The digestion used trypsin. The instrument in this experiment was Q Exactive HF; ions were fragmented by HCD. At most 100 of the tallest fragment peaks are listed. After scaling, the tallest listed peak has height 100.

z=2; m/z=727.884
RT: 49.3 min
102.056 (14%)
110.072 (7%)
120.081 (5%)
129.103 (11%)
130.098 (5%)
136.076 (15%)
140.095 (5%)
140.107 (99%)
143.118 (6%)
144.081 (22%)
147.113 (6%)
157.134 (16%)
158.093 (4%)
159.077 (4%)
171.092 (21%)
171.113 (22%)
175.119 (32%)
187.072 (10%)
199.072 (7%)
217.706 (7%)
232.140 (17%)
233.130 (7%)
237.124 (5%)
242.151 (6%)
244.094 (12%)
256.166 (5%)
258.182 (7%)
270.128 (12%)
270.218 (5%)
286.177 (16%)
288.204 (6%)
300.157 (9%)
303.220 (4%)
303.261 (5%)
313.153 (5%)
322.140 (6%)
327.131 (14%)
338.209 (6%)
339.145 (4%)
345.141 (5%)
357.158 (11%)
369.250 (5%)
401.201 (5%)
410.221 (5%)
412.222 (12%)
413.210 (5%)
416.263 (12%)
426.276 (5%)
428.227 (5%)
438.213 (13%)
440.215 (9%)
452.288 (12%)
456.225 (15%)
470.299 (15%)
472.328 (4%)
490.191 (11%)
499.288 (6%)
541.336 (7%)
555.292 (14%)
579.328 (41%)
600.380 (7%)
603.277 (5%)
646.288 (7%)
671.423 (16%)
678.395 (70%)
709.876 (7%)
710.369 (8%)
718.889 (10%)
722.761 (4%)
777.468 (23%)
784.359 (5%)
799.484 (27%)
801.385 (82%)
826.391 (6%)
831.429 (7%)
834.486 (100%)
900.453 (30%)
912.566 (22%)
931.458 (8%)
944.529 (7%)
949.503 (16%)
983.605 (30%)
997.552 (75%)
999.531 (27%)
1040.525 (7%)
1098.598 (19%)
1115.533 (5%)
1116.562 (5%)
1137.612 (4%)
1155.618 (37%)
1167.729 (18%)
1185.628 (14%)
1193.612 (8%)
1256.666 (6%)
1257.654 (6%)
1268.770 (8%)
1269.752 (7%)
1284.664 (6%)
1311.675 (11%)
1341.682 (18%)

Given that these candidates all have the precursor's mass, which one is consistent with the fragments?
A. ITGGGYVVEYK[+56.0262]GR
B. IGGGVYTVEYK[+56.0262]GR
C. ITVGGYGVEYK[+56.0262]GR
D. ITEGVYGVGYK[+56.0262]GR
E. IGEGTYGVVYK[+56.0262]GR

(E)
Matches among the b and y ions: 5 for A, 7 for B, 5 for C, 6 for D and 14 for E.

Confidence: high
Assignments:
- 175.119: y1
- 232.140: y2
- 416.263: y3
- 579.328: y4
- 678.395: y5
- 777.468: y6
- 834.486: y7
- 997.552: y8
- 1098.598: y9
- 1155.618: y10
- 1284.664: y11
- 1341.682: y12
- 171.113: b2
- 300.157: b3
- 158.093: y1-NH3
- 1137.612: y10-H2O
- 440.215: b5-H2O
- 603.277: b6-H2O
- 143.118: a2
- 718.889: p-H2O++
- 244.094: int(GEG)
- 256.166: int(GVV)
- 322.140: int(GTY)
- 345.141: int(GEGT)
- 102.056: immonium E
- 136.076: immonium Y